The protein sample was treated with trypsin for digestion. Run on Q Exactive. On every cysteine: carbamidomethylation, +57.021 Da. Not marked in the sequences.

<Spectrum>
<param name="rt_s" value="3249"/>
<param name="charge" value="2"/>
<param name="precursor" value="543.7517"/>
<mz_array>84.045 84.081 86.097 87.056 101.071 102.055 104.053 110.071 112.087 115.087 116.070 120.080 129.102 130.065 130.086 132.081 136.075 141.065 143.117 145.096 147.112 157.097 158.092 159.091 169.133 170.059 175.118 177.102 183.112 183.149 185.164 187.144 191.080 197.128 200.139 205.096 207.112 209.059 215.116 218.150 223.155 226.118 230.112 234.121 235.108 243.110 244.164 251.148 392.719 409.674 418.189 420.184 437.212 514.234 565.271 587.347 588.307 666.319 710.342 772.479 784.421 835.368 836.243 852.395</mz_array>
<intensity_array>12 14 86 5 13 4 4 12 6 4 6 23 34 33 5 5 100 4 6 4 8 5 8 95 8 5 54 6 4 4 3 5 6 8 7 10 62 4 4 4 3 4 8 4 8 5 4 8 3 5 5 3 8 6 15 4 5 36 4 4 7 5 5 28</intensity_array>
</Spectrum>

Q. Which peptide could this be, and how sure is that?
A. AYWTQFDR
Confidence: 99%

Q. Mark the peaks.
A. imm. Q-NH3 at 84.045 | imm. Q at 101.071 | imm. R-NH3 at 112.087 | imm. F at 120.080 | imm. Y at 136.075 | y1-NH3 at 158.092 | imm. W at 159.091 | y1 at 175.118 | a2 at 207.112 | int TQ at 230.112 | b2 at 235.108 | y6-NH3 2+ at 418.189 | y3-NH3 at 420.184 | y3 at 437.212 | y4 at 565.271 | y5 at 666.319 | y6-NH3 at 835.368 | y6 at 852.395

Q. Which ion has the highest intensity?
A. The peak at m/z 136.075 belongs to imm. Y, i.e. the immonium ion of tyrosine.

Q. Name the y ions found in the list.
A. y1, y3, y4, y5 and y6.